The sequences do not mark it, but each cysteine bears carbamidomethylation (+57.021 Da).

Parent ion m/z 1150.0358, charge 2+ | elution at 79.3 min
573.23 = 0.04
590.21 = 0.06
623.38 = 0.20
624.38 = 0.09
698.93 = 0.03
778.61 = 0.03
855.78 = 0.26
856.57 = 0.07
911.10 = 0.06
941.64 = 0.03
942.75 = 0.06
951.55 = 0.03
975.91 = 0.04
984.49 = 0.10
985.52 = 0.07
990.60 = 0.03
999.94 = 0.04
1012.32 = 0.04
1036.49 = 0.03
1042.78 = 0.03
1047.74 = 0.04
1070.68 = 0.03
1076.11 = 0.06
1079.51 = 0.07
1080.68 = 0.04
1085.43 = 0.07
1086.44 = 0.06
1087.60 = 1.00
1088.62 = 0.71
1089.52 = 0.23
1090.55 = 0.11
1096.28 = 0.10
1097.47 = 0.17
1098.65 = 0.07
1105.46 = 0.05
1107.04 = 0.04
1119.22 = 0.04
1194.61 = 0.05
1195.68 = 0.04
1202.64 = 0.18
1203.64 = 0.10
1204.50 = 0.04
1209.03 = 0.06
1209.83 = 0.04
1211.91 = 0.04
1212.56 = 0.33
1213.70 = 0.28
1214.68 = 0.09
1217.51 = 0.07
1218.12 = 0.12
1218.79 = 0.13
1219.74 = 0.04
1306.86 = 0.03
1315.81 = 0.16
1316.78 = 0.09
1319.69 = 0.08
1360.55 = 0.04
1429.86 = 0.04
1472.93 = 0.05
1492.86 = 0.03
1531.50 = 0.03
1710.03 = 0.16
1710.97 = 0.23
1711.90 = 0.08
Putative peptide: CADDQPPSILDPPDQVQFEK
Estimated probability: 90%
PTMs: only the fixed ones
Chemical formula: C99H151N25O36S
Monoisotopic mass: 2298.0474 Da
Error: +4.2 ppm
Matched intensity: 58%
Backbone bonds with an ion: 6 of 19
Identified fragments:
573.23 → b5-NH3
590.21 → b5
778.61 → y6
855.78 → y15²⁺
984.49 → b9
985.52 → b9+i
990.60 → y8
1079.51 → b10-H2O
1080.68 → b10-H2O+i
1087.60 → y9
1088.62 → y9+i
1097.47 → b10
1098.65 → b10+i
1194.61 → b11-H2O
1202.64 → y10
1203.64 → y10+i
1212.56 → b11
1213.70 → b11+i
1315.81 → y11
1316.78 → y11+i
1710.03 → y15

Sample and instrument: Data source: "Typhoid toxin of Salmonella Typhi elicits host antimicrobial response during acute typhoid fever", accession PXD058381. The sample was obtained from Homo sapiens. Recorded for this sample: material: blood plasma, immunodepleted of 14 abundant proteins. enzyme=trypsin. The mass spectrometer used was LTQ Orbitrap Elite, with CID as the fragmentation method. Low-resolution MS/MS; allow 0.5 m/z on fragment masses.